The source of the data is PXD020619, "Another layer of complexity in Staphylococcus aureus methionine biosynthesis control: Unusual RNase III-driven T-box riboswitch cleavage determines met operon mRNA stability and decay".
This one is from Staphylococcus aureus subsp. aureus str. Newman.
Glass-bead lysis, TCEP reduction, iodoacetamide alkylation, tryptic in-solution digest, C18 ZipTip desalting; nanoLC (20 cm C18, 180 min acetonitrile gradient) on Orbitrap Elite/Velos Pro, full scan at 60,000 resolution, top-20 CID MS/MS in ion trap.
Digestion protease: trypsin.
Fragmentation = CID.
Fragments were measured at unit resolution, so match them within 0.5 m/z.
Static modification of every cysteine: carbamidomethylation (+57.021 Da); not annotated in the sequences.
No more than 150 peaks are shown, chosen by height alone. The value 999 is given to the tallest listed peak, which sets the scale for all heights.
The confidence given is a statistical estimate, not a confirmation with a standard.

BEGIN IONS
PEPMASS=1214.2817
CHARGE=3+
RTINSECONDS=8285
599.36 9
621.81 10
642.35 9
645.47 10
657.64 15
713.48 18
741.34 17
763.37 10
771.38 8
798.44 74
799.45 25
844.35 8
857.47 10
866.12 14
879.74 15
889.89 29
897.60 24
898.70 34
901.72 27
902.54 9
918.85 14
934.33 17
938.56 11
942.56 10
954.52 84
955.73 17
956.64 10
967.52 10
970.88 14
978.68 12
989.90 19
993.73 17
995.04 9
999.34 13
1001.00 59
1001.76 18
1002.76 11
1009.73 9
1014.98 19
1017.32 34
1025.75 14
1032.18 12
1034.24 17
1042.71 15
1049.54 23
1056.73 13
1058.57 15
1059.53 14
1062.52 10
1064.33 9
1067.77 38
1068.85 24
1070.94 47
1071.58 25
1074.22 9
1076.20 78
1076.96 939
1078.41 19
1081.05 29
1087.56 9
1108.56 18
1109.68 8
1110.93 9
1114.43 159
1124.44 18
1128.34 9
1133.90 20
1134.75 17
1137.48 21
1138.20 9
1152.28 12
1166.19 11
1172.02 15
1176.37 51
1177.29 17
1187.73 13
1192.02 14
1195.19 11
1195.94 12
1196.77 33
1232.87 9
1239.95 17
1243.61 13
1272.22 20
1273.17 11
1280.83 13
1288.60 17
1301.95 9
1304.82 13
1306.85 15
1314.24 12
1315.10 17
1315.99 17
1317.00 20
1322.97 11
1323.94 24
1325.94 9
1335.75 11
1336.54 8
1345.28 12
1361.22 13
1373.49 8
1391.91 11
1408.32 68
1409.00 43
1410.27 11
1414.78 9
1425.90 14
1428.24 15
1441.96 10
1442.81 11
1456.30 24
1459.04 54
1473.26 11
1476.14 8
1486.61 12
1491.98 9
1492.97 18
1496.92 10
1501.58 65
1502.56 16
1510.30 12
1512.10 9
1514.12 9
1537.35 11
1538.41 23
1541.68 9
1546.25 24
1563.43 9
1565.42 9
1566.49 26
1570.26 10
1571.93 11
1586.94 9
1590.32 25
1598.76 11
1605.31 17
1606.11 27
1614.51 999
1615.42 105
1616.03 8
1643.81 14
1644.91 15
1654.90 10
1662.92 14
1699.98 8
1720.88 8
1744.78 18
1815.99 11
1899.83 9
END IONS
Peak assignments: 798.44 y7, 897.60 y8 +V, 954.52 y9 +G, 1067.77 y10 +L, 1076.96 y20^2, 1001.00 y28^3, 1049.54 y10-H2O, 1071.58 a10, 799.45 y7 iso1, 1068.85 y10 iso1
Rank 1: DWIPEGEGQSLYIR(+10)PFVFATEGALGVGASHQYK(+8)
Est. probability: 0.85
Modified residues: a heavy SILAC label on R14 and a heavy SILAC label on K33
Molecular formula: C155[13C]12H244N36[15N]6O49
Monoisotopic mass: 3639.8117 Da
Cleavages seen: 6 of 32
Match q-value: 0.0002
From protein: Probable branched-chain-amino-acid aminotransferase (ilvE, P63512)
Protein positions: 124-156
Organism: Staphylococcus aureus
Measured neutral mass: 3639.823 Da